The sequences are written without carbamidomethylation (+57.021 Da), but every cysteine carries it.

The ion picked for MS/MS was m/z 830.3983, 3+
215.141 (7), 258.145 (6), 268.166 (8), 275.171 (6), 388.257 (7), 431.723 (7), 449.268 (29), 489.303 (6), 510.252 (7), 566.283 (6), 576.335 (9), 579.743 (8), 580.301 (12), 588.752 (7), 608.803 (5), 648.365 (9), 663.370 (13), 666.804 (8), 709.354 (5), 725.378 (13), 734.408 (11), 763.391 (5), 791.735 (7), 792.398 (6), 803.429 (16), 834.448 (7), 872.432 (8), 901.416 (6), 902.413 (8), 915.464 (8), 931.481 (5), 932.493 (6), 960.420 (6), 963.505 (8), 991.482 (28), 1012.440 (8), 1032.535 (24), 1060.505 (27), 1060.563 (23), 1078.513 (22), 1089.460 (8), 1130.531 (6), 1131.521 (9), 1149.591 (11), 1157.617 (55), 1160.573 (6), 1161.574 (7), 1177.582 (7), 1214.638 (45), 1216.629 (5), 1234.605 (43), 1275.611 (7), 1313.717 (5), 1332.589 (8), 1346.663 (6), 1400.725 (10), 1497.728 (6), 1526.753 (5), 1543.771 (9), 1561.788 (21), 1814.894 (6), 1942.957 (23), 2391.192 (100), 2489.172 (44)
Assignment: R(+6.02)QLS(+79.97)HDHESVGPPSLDAQPNSK(+4.03)
Estimated probability: 0.99
Modifications: a heavy SILAC label on R1, phosphorylation on S4 and a SILAC label on K22
Formula: C94[13C]6H156[2H]4N33O39P
Theoretical neutral mass: 2488.1741 Da
Precursor error: -0.4 ppm
Matched intensity: 44%
Measured neutral mass: 2488.173 Da
Fragment ions:
  449.27 y4
  648.37 y6
  763.39 y7
  963.51 y9
  1060.56 y10
  1157.62 y11
  1214.64 y12
  1313.72 y13
  960.42 b7
  1089.46 b8
  588.75 b9^2
  1332.59 b11
  666.80 b11^2
  725.38 b6-H3PO4
  431.72 b7-H3PO4^2
  991.48 b8-H3PO4
  1078.51 b9-H3PO4
  579.74 b9-H2O^2
  1177.58 b10-H3PO4
  1234.61 b11-H3PO4
  872.43 b16-H3PO4^2
  1814.89 b17-H3PO4
  1942.96 b18-H3PO4

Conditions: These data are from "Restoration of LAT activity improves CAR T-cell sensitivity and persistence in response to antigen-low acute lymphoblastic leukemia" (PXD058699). Sample: Homo sapiens. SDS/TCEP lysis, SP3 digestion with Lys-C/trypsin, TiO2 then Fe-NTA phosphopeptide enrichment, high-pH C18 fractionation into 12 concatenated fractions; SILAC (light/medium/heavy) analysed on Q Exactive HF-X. Protease used: trypsin. Instrument | Q Exactive HF-X. These are deconvoluted peaks, so an ion of higher charge, the precursor included, can appear at its 1+ m/z.